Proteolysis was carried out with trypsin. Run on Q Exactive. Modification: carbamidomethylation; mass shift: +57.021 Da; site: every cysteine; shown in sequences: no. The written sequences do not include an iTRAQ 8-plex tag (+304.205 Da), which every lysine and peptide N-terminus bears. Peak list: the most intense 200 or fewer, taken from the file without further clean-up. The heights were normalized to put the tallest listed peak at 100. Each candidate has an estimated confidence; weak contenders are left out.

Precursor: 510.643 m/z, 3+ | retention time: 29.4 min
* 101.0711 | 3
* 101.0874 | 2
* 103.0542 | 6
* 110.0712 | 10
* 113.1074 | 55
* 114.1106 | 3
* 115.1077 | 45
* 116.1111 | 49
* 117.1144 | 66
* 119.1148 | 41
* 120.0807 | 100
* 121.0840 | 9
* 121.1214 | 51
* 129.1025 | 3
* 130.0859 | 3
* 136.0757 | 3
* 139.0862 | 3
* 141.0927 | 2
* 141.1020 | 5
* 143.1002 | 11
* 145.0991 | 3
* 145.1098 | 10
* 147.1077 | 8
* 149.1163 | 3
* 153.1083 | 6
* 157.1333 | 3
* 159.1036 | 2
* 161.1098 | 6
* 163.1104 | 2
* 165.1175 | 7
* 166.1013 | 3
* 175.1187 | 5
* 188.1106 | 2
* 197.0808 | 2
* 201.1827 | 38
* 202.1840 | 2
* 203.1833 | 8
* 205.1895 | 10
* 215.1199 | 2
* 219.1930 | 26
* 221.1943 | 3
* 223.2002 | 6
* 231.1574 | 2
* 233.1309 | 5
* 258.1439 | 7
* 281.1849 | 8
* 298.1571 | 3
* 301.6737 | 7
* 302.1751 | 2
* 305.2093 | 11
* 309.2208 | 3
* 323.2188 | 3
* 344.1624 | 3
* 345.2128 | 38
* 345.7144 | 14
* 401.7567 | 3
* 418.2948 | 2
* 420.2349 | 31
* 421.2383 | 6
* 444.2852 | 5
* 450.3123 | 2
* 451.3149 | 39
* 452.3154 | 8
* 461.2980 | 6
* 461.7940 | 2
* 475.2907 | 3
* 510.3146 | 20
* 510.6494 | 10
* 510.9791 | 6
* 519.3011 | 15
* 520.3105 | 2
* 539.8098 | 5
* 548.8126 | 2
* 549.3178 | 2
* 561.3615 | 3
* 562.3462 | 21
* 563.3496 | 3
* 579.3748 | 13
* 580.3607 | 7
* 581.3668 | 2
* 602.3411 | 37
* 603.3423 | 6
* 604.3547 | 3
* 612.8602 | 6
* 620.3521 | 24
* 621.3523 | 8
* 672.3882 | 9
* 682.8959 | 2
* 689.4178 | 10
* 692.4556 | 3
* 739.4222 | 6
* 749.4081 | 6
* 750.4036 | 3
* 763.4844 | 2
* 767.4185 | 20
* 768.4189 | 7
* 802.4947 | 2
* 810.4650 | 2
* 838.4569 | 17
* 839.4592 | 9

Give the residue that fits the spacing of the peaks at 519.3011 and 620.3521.
The gap amounts to 101.0510; the matching residue is threonine (T) at residue mass 101.0477.

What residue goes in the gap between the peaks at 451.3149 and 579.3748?
The gap comes to 128.0599. The residue that fits is glutamine (Q), residue mass 128.0586.

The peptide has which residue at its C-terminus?
K, lysine.

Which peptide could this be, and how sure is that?
1. DVTFAIQK: very strong, 99%

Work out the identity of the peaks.
- imm. Q, 101.07
- reporter ion, 113.11
- reporter ion, 114.11
- reporter ion, 115.11
- reporter ion, 116.11
- reporter ion, 117.11
- reporter ion, 119.11
- reporter ion, 121.12
- intact tag, 305.21
- b1, 420.23
- b1+i, 421.24
- y1, 451.31
- y1+i, 452.32
- b2, 519.30
- y2-18, 561.36
- y2-17, 562.35
- y2-17+i, 563.35
- y2, 579.37
- b3-18, 602.34
- b3-18+i, 603.34
- b3, 620.35
- b3+i, 621.35
- y3, 692.46
- a4, 739.42
- b4-18, 749.41
- y4, 763.48
- b4, 767.42
- b4+i, 768.42
- a5, 810.47
- b5, 838.46
- b5+i, 839.46